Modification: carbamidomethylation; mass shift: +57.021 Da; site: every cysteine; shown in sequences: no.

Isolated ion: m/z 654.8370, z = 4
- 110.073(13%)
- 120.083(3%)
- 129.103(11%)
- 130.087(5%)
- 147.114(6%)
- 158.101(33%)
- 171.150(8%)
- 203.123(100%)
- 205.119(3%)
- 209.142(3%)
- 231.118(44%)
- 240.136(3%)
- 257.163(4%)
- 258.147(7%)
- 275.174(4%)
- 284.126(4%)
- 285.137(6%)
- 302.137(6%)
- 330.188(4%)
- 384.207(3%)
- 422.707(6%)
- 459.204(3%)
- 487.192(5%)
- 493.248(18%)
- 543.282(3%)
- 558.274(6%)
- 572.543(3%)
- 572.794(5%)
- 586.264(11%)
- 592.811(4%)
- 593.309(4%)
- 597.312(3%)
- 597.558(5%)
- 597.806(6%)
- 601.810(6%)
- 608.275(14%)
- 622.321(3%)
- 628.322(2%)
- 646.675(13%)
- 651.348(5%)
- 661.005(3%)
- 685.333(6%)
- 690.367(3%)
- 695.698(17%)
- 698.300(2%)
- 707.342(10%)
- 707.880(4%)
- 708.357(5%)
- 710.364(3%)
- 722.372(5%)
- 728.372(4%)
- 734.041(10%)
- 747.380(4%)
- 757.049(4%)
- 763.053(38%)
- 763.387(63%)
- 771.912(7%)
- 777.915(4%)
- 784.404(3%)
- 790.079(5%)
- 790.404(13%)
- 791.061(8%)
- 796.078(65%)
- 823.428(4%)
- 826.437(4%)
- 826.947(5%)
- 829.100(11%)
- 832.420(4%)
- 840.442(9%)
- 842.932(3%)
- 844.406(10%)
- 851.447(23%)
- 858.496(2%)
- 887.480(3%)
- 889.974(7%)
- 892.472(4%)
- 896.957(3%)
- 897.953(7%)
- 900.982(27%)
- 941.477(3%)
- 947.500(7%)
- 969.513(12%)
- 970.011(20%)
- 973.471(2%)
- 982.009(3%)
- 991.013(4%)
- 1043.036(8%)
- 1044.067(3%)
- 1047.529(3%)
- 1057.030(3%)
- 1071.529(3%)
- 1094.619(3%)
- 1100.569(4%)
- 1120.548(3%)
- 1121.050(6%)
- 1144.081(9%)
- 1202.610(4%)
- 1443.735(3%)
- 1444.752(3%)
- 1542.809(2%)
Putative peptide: MVVSDFHVFVRDVLQHVDSMQK (prob. 0.99)
Modifications: none
Formula: C116H182N32O33S2
Calculated monoisotopic mass: 2615.2988 Da
Error: +7.7 ppm
Bonds covered: 18 of 21
Protein match: Monoglyceride lipase (MGLL, Q99685)
Residues: 88-109
Protein's organism: Homo sapiens
Observed mass: 2615.319 Da
Order not shown by the fragments: R11-D12, L14-Q15, S19-M20
Ion assignments:
147.114 y_1+
275.174 y_2+
493.248 y_4+
608.275 y_5+
707.342 y_6+
844.406 y_7+
422.707 y_7++
543.282 y_9++
592.811 y_10++
728.372 y_12++
777.915 y_13++
851.447 y_14++
900.982 y_15++
969.513 y_16++
646.675 y_16+++
695.698 y_17+++
1100.569 y_18++
734.041 y_18+++
1144.081 y_19++
763.053 y_19+++
572.543 y_19++++
796.078 y_20+++
597.312 y_20++++
829.100 y_21+++
231.118 b_2+
330.188 b_3+
129.103 y_1-H2O+
130.087 y_1-NH3+
257.163 y_2-H2O+
258.147 y_2-NH3+
842.932 y_14-NH3++
892.472 y_15-NH3++
203.123 a_2+
284.126 int VSD-H2O
285.137 int FH
302.137 int VSD
384.207 int FHV
110.073 immonium H
120.083 immonium F
572.794 y_19++++ isotope
593.309 y_10++ isotope
597.558 y_20++++ isotope
597.806 y_20++++ 2nd isotope
763.387 y_19+++ isotope
970.011 y_16++ isotope

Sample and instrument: The sample originates from Homo sapiens. Protease for the digest: trypsin. Tandem mass spectra were obtained by HCD.